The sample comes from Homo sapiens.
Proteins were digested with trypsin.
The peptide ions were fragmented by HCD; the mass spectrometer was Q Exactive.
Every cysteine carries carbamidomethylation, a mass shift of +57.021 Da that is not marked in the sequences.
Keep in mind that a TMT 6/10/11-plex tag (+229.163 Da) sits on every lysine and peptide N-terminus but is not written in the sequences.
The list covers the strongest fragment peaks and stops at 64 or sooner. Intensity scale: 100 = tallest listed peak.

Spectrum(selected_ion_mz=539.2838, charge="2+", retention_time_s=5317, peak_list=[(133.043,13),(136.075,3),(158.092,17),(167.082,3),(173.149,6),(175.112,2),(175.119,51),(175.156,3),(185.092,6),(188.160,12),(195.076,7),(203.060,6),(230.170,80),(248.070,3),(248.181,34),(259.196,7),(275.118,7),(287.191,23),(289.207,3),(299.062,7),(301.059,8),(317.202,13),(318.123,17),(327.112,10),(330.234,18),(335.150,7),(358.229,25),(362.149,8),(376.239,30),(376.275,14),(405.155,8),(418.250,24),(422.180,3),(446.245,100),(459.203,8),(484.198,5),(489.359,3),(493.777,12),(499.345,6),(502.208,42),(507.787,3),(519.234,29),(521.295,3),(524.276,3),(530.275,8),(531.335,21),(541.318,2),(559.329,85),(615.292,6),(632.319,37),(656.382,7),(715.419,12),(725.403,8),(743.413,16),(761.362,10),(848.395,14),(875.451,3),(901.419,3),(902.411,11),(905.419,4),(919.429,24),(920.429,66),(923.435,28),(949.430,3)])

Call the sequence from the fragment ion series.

Neutral mass 1076.553 Da (precursor m/z 539.2838, 2+).

Start at 19.018 (water plus a proton) and follow the y series from the C-terminus:
y1 175.119: +156.101 = R
y2 335.150: +160.031 = C(+57.02)
y3 422.180: +87.030 = S
y4 519.234: +97.054 = P
y5 632.319: +113.085 = L/I
y6 761.362: +129.043 = E
Interval from the last y ion to the full peptide (MH+): 316.20 = S with the terminal +229.16

b series, N-terminal residue first, counted from a proton (1.007):
b1 317.202: +316.195 = S with the terminal +229.16
b2 446.245: +129.043 = E
b3 559.329: +113.084 = L/I
b4 656.382: +97.053 = P
b5 743.413: +87.031 = S
Gap from the last b ion to MH+ - H2O: 316.14 = a mass that would fit C(+57.02) + R

So the match is SELPSCR, and its mass works out to 1076.549 Da. Telling L from I takes more than these masses.

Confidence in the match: 99%
Peaks accounted for: 133.043 [immonium C(cam)], 158.092 [y1-NH3], 167.082 [internal PS-H2O], 175.119 [y1], 185.092 [internal PS], 230.170 [cleaved tag], 248.070 [internal SC], 289.207 [a1], 317.202 [b1], 318.123 [y2-NH3], 335.150 [y2], 405.155 [y3-NH3], 418.250 [a2], 422.180 [y3], 446.245 [b2], 502.208 [y4-NH3], 519.234 [y4], 530.275 [precursor-H2O²⁺], 531.335 [a3], 541.318 [b3-H2O], 559.329 [b3], 615.292 [y5-NH3], 632.319 [y5], 656.382 [b4], 715.419 [a5], 725.403 [b5-H2O], 743.413 [b5], 761.362 [y6]